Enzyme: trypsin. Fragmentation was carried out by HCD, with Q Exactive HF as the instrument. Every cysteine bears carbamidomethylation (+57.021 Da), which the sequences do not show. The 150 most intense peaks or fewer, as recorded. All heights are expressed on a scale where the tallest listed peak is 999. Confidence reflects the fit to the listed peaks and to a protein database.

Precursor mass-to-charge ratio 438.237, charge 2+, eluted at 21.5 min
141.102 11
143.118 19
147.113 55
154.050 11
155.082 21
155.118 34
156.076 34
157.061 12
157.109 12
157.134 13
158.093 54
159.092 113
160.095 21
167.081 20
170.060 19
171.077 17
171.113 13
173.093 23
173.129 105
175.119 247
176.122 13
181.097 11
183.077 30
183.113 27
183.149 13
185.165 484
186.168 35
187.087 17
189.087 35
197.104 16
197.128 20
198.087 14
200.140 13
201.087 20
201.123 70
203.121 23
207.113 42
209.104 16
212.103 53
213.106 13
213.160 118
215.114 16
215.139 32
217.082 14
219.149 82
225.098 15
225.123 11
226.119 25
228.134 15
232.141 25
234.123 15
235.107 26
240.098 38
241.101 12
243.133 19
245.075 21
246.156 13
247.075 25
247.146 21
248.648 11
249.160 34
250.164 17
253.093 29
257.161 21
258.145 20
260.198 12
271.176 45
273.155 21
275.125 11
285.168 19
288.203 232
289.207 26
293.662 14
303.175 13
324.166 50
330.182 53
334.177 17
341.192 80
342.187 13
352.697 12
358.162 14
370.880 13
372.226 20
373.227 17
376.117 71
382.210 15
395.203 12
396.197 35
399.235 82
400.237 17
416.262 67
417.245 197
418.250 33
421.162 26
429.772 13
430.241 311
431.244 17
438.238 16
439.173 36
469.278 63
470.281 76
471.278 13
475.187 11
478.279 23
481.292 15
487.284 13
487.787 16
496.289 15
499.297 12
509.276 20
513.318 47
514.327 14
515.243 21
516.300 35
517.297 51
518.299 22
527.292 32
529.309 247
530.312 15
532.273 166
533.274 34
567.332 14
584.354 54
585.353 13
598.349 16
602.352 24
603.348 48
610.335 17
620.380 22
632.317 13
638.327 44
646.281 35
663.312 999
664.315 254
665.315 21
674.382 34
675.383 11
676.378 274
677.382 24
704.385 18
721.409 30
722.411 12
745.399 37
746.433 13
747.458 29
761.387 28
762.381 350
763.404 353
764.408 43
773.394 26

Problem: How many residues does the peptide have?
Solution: 7 residues long.

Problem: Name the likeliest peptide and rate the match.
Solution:
#1 IVMDEIR (99%)

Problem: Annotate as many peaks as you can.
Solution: y1 at 175.119; y2 at 288.203; y3 at 417.245; y4 at 532.273; y5 at 663.312; y6 at 762.381; b2 at 213.160; y1-18 at 157.109; y1-17 at 158.093; y2-17 at 271.176; y3-18 at 399.235; y4-17 at 515.243; y5-17 at 646.281; a2 at 185.165; prec^2+ at 438.238; internal EI-28 at 215.139; internal DE-28 at 217.082; internal EI-18 at 225.123; internal EI at 243.133; internal DE at 245.075; internal MD at 247.075; internal DEI at 358.162; internal MDE at 376.117; internal VMDE at 475.187; y1 isotope at 176.122; a2 isotope at 186.168; y2 isotope at 289.207; y3-18 isotope at 400.237; y3 isotope at 418.250; y4 isotope at 533.274; y5 isotope at 664.315; y5 2nd isotope at 665.315